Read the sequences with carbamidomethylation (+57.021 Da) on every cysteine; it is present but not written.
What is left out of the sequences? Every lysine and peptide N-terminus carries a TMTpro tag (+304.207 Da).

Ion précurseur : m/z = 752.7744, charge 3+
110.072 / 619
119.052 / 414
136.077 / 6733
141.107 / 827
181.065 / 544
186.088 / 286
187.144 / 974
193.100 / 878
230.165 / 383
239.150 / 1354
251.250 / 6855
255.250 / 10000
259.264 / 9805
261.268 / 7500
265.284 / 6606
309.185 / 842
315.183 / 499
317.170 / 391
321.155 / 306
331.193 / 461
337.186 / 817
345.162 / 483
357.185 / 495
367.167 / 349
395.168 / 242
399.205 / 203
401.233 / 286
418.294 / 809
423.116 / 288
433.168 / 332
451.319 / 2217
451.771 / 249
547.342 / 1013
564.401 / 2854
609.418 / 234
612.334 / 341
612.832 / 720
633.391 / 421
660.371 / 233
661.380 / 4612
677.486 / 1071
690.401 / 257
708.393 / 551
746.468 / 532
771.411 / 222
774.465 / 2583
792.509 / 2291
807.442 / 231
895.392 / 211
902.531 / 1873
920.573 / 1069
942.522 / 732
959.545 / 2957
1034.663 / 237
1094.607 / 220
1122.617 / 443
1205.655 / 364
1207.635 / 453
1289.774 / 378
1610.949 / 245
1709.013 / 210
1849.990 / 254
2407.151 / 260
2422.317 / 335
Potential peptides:
1) LENLQGYTLQDLLK 99%
Mods: only the fixed ones | Intensity explained: 36% | Bonds covered: 12 of 13
Fragment ions: 136.077 is immonium Y, 661.380 is b3, 959.545 is b6, 564.401 is y2, 774.465 is b4, 792.509 is y4, 451.319 is y1, 902.531 is b5, 677.486 is y3, 920.573 is y5, 547.342 is b2, 418.294 is b1, 942.522 is b6-NH3, 746.468 is a4, 1122.617 is b7, 633.391 is a3, 1205.655 is b8-H2O, 1094.607 is a7

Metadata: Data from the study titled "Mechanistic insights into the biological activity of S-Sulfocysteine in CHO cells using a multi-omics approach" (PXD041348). The sample was taken from Cricetulus griseus. Sample details: run type: fraction series; strain: CHO-K1 GS; material: cells; extract: tryptic peptides, high pH reversed-phase fraction; fraction: fraction 4. Proteins were subjected to digestion with trypsin. Spectrometer: timsTOF Pro.